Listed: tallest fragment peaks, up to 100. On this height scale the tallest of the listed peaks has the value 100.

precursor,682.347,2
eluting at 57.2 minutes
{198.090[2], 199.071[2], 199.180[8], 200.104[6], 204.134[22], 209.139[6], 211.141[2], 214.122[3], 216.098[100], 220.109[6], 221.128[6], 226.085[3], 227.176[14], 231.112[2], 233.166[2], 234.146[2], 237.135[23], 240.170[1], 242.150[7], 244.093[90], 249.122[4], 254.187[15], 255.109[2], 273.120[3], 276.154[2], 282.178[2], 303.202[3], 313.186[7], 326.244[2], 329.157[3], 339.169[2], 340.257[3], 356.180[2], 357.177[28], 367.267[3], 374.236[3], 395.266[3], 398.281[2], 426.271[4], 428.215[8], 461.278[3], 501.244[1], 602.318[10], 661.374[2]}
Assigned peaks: 204.134 is y2; 303.202 is y3; 374.236 is y4; 461.278 is y5; 244.093 is b2; 357.177 is b3; 428.215 is b4; 226.085 is b2-H2O; 339.169 is b3-H2O; 216.098 is a2; 200.104 is internal AQ; 313.186 is internal IAQ
Proposed sequence: (+57.02)-DAIAQFEASAVGK - 55%; something else - 45%

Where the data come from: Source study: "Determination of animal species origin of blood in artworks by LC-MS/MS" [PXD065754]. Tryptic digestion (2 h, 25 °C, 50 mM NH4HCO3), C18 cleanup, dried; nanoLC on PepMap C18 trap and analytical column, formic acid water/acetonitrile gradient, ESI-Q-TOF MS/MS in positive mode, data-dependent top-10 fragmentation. Proteins were cut into peptides with trypsin. Instrument: timsTOF HT.